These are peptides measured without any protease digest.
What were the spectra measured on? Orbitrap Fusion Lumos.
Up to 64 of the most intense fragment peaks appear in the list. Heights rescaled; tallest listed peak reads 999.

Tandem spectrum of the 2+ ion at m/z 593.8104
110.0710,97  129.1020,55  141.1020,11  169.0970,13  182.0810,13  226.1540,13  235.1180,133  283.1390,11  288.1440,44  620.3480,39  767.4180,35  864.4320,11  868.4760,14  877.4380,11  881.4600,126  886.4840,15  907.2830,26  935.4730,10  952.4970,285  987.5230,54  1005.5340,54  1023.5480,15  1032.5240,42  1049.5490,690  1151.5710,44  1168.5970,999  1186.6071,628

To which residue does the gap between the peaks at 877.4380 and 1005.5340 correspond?
gap=128.0960; residue=lysine (K); residue mass=128.0950

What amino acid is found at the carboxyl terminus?
Y, tyrosine.

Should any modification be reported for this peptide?
None to report.

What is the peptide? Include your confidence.
1. HPANFGPRKY: 99%

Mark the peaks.
1049.5490 is y9; 1186.6071 is precursor; 952.4970 is y8; 235.1180 is b2; 881.4600 is y7; 110.0710 is H immonium; 1005.5340 is b9; 987.5230 is b9-H2O; 288.1440 is b3-H2O; 1032.5240 is y9-NH3; 620.3480 is y5; 767.4180 is y6; 169.0970 is PA internal; 182.0810 is y1; 864.4320 is y7-NH3; 283.1390 is PAN internal; 877.4380 is b8; 141.1020 is PA-CO internal; 935.4730 is y8-NH3

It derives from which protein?
Small ribosomal subunit protein mS25 (MRPS25, P82663, Homo sapiens), residues 125 to 134.

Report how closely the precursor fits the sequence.
The calculated m/z is 593.8094, so the error is +1.6 ppm.

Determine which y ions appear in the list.
y1, y5, y6, y7, y8 and y9.

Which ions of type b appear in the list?
b2, b8 and b9.